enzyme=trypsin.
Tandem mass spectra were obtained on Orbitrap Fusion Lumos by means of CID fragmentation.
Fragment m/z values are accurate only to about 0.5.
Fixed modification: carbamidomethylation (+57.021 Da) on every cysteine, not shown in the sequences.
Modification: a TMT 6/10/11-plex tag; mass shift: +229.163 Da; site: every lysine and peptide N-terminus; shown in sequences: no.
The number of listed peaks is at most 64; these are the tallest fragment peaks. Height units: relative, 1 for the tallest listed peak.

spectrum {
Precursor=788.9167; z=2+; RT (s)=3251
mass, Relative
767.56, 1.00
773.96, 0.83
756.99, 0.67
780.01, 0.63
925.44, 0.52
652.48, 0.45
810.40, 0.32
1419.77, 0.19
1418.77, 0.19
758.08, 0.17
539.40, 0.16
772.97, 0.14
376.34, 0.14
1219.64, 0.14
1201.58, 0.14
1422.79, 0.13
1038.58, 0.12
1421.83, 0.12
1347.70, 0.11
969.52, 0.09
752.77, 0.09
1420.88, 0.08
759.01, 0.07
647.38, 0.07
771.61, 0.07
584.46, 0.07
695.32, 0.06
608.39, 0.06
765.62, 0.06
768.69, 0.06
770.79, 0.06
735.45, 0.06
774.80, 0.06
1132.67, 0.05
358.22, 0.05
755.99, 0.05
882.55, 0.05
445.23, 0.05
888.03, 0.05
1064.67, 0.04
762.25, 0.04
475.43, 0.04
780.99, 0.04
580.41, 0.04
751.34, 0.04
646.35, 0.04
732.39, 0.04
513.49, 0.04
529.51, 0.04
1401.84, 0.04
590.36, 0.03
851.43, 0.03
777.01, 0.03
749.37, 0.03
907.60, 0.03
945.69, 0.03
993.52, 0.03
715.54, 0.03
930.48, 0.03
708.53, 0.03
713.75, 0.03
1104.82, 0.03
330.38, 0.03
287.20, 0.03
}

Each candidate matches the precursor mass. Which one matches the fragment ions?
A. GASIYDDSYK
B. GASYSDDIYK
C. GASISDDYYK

B, sequence GASYSDDIYK.

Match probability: 0.99
Assignments: 767.56 (y4), 780.01 (p-H2O^2), 925.44 (b7), 652.48 (y3), 810.40 (b6), 539.40 (y2), 376.34 (y1), 1219.64 (y8), 1201.58 (b9), 1038.58 (b8), 969.52 (y6), 695.32 (b5), 608.39 (b4), 768.69 (y4+i), 1132.67 (y7), 358.22 (b2), 882.55 (y5), 445.23 (b3), 580.41 (a4), 590.36 (b4-H2O), 330.38 (a2), 287.20 (b1)